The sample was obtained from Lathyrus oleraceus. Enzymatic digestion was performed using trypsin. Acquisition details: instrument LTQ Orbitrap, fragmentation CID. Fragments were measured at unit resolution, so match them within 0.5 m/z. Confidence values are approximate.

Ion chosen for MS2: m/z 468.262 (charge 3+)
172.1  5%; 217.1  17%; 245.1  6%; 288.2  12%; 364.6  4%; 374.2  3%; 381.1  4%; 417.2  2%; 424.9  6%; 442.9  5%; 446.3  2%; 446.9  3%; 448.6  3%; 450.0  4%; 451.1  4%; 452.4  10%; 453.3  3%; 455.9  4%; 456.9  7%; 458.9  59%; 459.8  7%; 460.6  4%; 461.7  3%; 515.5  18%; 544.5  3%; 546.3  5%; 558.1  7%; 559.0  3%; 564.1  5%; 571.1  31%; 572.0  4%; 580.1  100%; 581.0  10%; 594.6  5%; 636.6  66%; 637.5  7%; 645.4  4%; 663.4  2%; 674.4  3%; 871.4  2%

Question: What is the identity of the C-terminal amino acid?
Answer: Arginine, written R.

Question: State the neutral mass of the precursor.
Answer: 1401.764 Da, obtained as 3 × (m/z − 1.00728).

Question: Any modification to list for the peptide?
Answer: No modification to report.

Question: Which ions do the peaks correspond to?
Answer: 288.2 (y_2 +IR), 417.2 (y_3 +E), 546.3 (y_4 +E), 674.4 (y_5 +K), 458.9 (y_7^2 +NK), 515.5 (y_8^2 +I), 580.1 (y_9^2 +E), 636.6 (y_10^2 +L), 245.1 (b_2 +ML), 374.2 (b_3 +E), 571.1 (y_9-H2O^2), 217.1 (a_2)

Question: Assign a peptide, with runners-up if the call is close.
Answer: MLEINKKEEIR (confident)

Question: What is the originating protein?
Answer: Glutathione synthetase, chloroplastic (KIW84_030452, A0A9D4XSM0, Pisum sativum), residues 176 to 186; number of other genes with the same peptide: 1.